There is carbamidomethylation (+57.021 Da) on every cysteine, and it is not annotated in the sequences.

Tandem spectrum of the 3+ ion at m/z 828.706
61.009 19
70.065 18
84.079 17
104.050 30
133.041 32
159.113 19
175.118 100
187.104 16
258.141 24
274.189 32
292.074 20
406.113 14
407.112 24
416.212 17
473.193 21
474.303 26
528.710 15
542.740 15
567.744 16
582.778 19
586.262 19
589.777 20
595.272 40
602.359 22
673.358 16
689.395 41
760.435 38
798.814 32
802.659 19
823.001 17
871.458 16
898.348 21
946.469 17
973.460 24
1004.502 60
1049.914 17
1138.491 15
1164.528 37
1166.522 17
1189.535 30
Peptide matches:
#1 SVAERDDSLDTMCDEASQSIVR (0.99)
Modified residues: only the fixed ones; Elemental formula: C97H162N30O42S2; Share of listed intensity explained: 62%; Bond coverage: 12 of 21; Neutral mass: 2483.096 Da; Order not fixed by the main ion series: S1-V2, E4-L9, D10-T11, D14-E15, S19-I20
Matched peaks:
- 104.050: imm(M)
- 159.113: a2
- 175.118: y1
- 187.104: b2
- 258.141: b3
- 274.189: y2
- 416.212: internal SQSI
- 474.303: y4
- 582.778: y10(2+)
- 586.262: b11-H2O(2+)
- 595.272: b11(2+)
- 602.359: y5
- 689.395: y6
- 760.435: y7
- 871.458: y8-H2O
- 898.348: b16(2+)
- 973.460: b9
- 1004.502: y9
- 1164.528: y10
- 1189.535: b11

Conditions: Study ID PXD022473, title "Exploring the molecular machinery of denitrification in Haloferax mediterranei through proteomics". Sample origin: Haloferax mediterranei ATCC 33500. Sample details: strain: R-4 (ATCC 33500); material: membrane fraction (detergent micelles); genotype: wild type; treatment: anaerobic with 50 mM nitrate (denitrifying); time: 6 days anaerobic incubation; medium: 20% salt water with 0.5% yeast extract; extract: Triton X-100 solubilised membrane proteins; method: reversed-phase peptide LC, positive ESI QTOF, Auto MS/MS. The proteins were cleaved with trypsin. Fragmentation | CID.